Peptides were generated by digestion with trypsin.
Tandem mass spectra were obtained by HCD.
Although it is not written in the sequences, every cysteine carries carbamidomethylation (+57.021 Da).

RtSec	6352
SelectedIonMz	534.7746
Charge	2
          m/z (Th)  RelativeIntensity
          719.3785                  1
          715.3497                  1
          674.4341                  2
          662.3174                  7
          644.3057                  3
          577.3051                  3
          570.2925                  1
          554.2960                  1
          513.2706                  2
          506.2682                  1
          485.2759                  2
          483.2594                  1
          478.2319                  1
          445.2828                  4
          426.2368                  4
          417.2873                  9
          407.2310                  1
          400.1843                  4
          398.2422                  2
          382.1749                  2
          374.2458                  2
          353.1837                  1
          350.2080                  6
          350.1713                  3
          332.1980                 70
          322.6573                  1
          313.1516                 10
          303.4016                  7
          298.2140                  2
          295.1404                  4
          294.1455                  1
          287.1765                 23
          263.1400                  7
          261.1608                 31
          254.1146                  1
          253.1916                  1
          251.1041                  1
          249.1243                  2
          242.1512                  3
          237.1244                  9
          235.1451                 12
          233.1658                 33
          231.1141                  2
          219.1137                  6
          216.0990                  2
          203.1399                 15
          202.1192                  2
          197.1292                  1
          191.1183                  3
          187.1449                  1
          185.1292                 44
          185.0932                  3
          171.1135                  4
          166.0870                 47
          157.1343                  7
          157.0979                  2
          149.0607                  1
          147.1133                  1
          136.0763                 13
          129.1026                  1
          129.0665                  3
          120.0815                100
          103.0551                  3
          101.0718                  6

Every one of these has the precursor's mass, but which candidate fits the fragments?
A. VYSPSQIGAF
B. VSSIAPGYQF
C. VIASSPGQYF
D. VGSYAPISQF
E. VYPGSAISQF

The answer is VYSPSQIGAF, option A. The number of matched b and y ions is 8 for A, 2 for B, 1 for C, 4 for D and 3 for E.

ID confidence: high, 99%
Peak labels: 101.0718 imm. Q | 120.0815 imm. F | 136.0763 imm. Y | 166.0870 y1 | 219.1137 y2-H2O | 235.1451 a2 | 237.1244 y2 | 242.1512 internal IGA | 263.1400 b2 | 294.1455 y3 | 295.1404 internal PSQ-H2O | 313.1516 internal PSQ | 350.1713 b3 | 400.1843 internal SPSQ | 407.2310 y4 | 426.2368 internal PSQI | 483.2594 internal PSQIG | 554.2960 internal PSQIGA | 644.3057 b6-H2O | 662.3174 b6 | 719.3785 y7